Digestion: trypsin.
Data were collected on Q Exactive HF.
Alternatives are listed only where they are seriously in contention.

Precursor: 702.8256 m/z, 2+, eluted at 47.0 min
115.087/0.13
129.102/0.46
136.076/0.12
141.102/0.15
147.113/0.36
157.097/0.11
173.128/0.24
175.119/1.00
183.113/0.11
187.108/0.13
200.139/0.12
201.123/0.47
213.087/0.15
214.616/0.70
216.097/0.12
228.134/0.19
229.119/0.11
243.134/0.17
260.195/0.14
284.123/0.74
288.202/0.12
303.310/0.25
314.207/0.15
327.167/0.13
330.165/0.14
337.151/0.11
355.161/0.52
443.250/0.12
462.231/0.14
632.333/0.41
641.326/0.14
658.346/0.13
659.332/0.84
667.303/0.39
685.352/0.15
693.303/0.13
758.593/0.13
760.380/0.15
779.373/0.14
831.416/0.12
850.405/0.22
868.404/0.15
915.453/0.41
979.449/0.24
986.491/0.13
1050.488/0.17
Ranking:
- APDAAEAM[Oxidation]GITADR 0.99
Elemental formula: C56H93N17O23S | Error: +1.1 ppm | Matched intensity: 43% | Bonds covered: 9 of 13 | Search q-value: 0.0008 | Order not shown by the fragments: P2-D3, G9-I10, T11-D13
Assigned peaks:
115.087/0.13 <n/a>
129.102/0.46 <n/a>
136.076/0.12 <n/a>
141.102/0.15 <a2>
147.113/0.36 <n/a>
157.097/0.11 <n/a>
173.128/0.24 <n/a>
175.119/1.00 <y1>
183.113/0.11 <n/a>
187.108/0.13 <n/a>
200.139/0.12 <n/a>
201.123/0.47 <n/a>
213.087/0.15 <n/a>
214.616/0.70 <n/a>
216.097/0.12 <n/a>
228.134/0.19 <n/a>
229.119/0.11 <n/a>
243.134/0.17 <n/a>
260.195/0.14 <n/a>
284.123/0.74 <b3>
288.202/0.12 <n/a>
303.310/0.25 <n/a>
314.207/0.15 <n/a>
327.167/0.13 <a4>
330.165/0.14 <n/a>
337.151/0.11 <b4-H2O>
355.161/0.52 <b4>
443.250/0.12 <n/a>
462.231/0.14 <y4>
632.333/0.41 <y6>
641.326/0.14 <n/a>
658.346/0.13 <n/a>
659.332/0.84 <n/a>
667.303/0.39 <y13^2+>
685.352/0.15 <n/a>
693.303/0.13 <n/a>
758.593/0.13 <n/a>
760.380/0.15 <n/a>
779.373/0.14 <y7>
831.416/0.12 <n/a>
850.405/0.22 <y8>
868.404/0.15 <n/a>
915.453/0.41 <y9-CH4SO>
979.449/0.24 <y9>
986.491/0.13 <y10-CH4SO>
1050.488/0.17 <y10>